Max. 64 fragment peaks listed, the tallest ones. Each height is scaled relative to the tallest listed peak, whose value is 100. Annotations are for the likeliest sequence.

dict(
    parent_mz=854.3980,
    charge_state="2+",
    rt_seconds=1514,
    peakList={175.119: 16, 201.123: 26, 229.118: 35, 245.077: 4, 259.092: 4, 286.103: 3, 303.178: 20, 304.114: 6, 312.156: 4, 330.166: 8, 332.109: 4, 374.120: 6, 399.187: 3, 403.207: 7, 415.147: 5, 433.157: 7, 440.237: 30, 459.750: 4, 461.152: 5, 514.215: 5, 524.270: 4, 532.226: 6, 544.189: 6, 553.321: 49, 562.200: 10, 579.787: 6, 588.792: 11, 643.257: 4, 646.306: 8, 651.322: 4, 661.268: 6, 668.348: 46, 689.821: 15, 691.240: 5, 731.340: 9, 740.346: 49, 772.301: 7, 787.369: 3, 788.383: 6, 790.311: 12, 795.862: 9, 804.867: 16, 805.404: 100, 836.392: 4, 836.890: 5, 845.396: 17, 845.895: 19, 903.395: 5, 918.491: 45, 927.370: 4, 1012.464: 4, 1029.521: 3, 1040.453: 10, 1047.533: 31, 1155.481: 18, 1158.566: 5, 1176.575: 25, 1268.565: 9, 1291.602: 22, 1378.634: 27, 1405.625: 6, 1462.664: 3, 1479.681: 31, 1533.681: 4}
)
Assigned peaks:
* 175.119 = y1+
* 201.123 = a2+
* 229.118 = b2+
* 245.077 = internal-DE
* 259.092 = internal-EE
* 286.103 = internal-TSD-H2O
* 303.178 = y2+
* 304.114 = internal-TSD
* 312.156 = b3-H2O+
* 330.166 = b3+
* 332.109 = internal-SDE
* 374.120 = internal-DEE
* 399.187 = b4-H2O+
* 433.157 = internal-ETSD
* 440.237 = y3+
* 459.750 = y7++
* 461.152 = internal-SDEE
* 514.215 = b5-H2O+
* 524.270 = y8++
* 532.226 = b5+
* 553.321 = y4+
* 579.787 = y9-H2O++
* 588.792 = y9++
* 643.257 = b6-H2O+
* 646.306 = y10++
* 651.322 = y5-NH3+
* 661.268 = b6+
* 668.348 = y5+
* 689.821 = y11++
* 731.340 = y12-H2O++
* 740.346 = y12++
* 772.301 = b7-H2O+
* 788.383 = y6-NH3+
* 790.311 = b7+
* 795.862 = y13-H2O++
* 804.867 = y13++
* 805.404 = y6+
* 845.396 = precursor-H2O++
* 845.895 = precursor-NH3++
* 903.395 = b8+
* 918.491 = y7+
* 1012.464 = a9+
* 1029.521 = y8-H2O+
* 1040.453 = b9+
* 1047.533 = y8+
* 1155.481 = b10+
* 1158.566 = y9-H2O+
* 1176.575 = y9+
* 1268.565 = b11+
* 1291.602 = y10+
* 1378.634 = y11+
* 1405.625 = b12+
* 1462.664 = y12-NH3+
* 1479.681 = y12+
* 1533.681 = b13+
Match: VETSDEEIHDLHQR [very high]
Calculated mass: 1706.7860 Da
Precursor mass error: -2.7 ppm
Share of listed intensity explained: 94%
Bonds covered: 13 of 13
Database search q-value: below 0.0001
Organism: Homo sapiens
Neutral mass: 1706.781 Da
Stretches of unproven order: none

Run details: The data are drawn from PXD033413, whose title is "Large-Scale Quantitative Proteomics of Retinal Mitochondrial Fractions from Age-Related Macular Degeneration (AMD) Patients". In terms of species, the sample is from Homo sapiens. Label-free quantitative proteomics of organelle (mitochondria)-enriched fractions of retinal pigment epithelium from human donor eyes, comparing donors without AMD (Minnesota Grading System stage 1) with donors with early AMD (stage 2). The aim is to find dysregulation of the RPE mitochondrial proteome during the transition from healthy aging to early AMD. Recorded for this sample: material: retinal pigment epithelium, organelle-enriched fraction; clinical group: no AMD (Minnesota Grading System stage 1). Protein cleavage by trypsin. Which instrument? Orbitrap Fusion Lumos.